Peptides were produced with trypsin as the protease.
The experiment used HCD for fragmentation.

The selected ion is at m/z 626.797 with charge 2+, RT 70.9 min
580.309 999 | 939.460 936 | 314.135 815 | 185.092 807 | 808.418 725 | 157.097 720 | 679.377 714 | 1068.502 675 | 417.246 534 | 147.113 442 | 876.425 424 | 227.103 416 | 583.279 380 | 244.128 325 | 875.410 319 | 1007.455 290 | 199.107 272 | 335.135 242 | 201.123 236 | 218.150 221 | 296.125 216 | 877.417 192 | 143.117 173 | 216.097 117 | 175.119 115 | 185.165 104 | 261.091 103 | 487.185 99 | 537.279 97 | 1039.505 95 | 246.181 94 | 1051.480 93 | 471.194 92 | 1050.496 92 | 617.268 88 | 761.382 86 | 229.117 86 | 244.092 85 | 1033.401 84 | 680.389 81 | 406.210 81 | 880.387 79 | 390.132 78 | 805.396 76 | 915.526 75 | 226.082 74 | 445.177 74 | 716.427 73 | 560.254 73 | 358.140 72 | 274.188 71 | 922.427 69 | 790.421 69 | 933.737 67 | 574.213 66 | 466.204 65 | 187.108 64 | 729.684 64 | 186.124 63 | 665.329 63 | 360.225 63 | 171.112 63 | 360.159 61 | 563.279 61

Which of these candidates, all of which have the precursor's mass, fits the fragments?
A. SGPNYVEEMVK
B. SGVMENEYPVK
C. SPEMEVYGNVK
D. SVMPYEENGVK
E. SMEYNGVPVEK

Answer: C

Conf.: 99%
What each peak is:
m/z 147.11: y1
m/z 246.18: y2
m/z 360.23: y3
m/z 417.25: y4
m/z 580.31: y5
m/z 679.38: y6
m/z 808.42: y7
m/z 939.46: y8
m/z 1068.50: y9
m/z 583.28: y10 2+
m/z 185.09: b2
m/z 314.14: b3
m/z 445.18: b4
m/z 574.21: b5
m/z 563.28: y5-NH3
m/z 922.43: y8-NH3
m/z 1050.50: y9-H2O
m/z 1051.48: y9-NH3
m/z 296.13: b3-H2O
m/z 157.10: a2
m/z 199.11: PE-CO internal
m/z 201.12: EV-CO internal
m/z 227.10: PE internal
m/z 229.12: EV internal
m/z 261.09: EM internal
m/z 335.14: YGN internal
m/z 358.14: PEM internal
m/z 360.16: MEV internal
m/z 390.13: EME internal
m/z 487.19: PEME internal